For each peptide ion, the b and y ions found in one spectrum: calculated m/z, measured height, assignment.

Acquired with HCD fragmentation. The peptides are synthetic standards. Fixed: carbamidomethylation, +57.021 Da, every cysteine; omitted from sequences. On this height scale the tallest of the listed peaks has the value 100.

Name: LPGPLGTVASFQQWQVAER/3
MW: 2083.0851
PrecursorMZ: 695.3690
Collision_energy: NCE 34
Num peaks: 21
175.119 50 y1
211.144 8 b2
268.166 8 b3
304.162 14 y2
365.218 12 b4
375.199 47 y3
394.706 5 y6++
474.267 46 y4
596.299 12 y9++
602.326 60 y5
636.372 12 b7
735.440 20 b8
788.405 100 y6
806.477 21 b9
893.509 18 b10
916.464 65 y7
1040.578 11 b11
1044.522 23 y8
1168.636 6 b12
1278.623 5 y10
1296.695 8 b13

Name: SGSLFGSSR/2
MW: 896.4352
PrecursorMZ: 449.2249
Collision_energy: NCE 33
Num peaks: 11
145.061 5 b2
175.119 100 y1
232.093 9 b3
262.151 2 y2
349.183 2 y3
406.204 19 y4
549.267 2 b6
553.273 28 y5
666.357 5 y6
753.389 3 y7
810.410 2 y8

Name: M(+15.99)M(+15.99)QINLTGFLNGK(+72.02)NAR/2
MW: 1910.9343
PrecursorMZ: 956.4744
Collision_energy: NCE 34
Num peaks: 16
175.119 50 y1
295.078 56 b2
360.199 8 y3
423.137 26 b3
536.221 22 b4
617.337 19 y5
650.264 14 b5
731.379 32 y6
844.464 22 y7
991.532 10 y8
1048.553 74 y9
1149.601 84 y10
1262.685 37 y11
1376.728 100 y12
1489.812 20 y13
1617.871 12 y14

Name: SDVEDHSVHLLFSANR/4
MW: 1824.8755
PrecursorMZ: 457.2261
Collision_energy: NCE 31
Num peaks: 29
145.085 3 y2++
175.119 32 y1
203.066 18 b2
224.119 3 y4++
289.162 6 y2
297.653 5 y5++
302.135 2 b3
360.199 19 y3
427.567 2 y11+++
447.231 46 y4
479.267 6 y8++
503.715 28 b9++
508.923 6 y13+++
513.248 2 b14+++
541.946 9 y14+++
560.257 21 b10++
572.317 7 y10++
594.299 100 y5
640.847 6 y11++
683.263 2 b6
698.360 16 y12++
707.383 42 y6
762.881 8 y13++
770.295 1 b7
820.468 13 y7
869.364 6 b8
957.526 3 y8
1006.422 3 b9
1056.595 2 y9